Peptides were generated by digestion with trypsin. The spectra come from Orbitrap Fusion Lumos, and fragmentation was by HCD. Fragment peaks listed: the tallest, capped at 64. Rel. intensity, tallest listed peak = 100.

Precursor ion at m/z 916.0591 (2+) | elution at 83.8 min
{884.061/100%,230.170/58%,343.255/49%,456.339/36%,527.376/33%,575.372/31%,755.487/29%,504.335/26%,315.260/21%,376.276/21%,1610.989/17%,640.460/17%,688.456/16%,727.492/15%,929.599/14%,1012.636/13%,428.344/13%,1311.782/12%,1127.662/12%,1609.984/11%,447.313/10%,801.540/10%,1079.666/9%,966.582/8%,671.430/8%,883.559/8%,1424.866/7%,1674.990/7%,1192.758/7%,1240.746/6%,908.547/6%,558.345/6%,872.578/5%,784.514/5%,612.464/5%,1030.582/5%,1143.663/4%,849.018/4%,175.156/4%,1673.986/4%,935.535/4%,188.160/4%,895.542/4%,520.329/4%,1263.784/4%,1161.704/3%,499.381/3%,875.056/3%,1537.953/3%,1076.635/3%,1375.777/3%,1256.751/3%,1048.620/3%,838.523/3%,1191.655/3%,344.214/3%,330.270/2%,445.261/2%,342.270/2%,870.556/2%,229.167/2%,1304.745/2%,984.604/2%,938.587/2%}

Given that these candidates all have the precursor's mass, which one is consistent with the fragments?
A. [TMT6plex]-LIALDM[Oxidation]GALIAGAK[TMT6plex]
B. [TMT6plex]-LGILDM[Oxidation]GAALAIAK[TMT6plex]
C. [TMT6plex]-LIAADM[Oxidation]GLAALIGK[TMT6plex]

Choice A, [TMT6plex]-LIALDM[Oxidation]GALIAGAK[TMT6plex].

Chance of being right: 0.99
Fragment assignments: 884.061 p-CH4SO 2+, 230.170 intact tag, 343.255 b1, 456.339 b2, 527.376 b3, 575.372 y4, 755.487 b5, 504.335 y3, 315.260 a1, 376.276 y1, 640.460 b4, 688.456 y5, 727.492 a5, 929.599 y8, 1012.636 y9-CH4SO, 428.344 a2, 1311.782 y12-CH4SO, 1127.662 y10-CH4SO, 447.313 y2, 801.540 y6, 1079.666 b9-CH4SO, 966.582 b8-CH4SO, 671.430 y5-NH3, 1424.866 y13-CH4SO, 1192.758 b10-CH4SO, 1240.746 y11-CH4SO, 558.345 y4-NH3, 872.578 y7, 784.514 y6-NH3, 612.464 a4, 1030.582 b8, 1143.663 b9, 895.542 b7-CH4SO, 1263.784 b11-CH4SO, 499.381 a3, 1076.635 y9, 1375.777 y12, 1256.751 b10, 838.523 b6-CH4SO, 1191.655 y10, 1304.745 y11
Probably co-isolated: [TMT6plex]-NTLIILTSNIGSK[TMT6plex], charge 2, m/z 916.56; its peaks: 445.261 b2, 520.329 y3, 935.535 y7, 1048.620 y8, 1161.704 y9